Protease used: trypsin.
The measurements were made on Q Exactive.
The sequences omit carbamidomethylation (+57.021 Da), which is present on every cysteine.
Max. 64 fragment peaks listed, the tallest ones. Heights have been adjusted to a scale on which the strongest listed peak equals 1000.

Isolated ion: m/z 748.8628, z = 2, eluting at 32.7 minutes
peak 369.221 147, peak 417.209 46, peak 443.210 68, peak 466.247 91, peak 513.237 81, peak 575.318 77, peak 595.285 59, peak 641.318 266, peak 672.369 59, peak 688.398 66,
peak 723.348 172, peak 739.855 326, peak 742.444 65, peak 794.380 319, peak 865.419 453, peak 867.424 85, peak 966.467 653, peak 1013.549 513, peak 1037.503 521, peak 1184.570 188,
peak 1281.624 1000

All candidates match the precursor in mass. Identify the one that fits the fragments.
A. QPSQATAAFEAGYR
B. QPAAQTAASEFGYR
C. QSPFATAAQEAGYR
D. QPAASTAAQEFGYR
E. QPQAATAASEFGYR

C, that is, QSPFATAAQEAGYR.

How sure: almost certain, 99%
Ions assigned: y4 (466.247), y5 +E (595.285), y6 +Q (723.348), y7 +A (794.380), y8 +A (865.419), y9 +T (966.467), y10 +A (1037.503), y11 +F (1184.570), y12 +P (1281.624), y12++ (641.318), parent-H2O++ (739.855)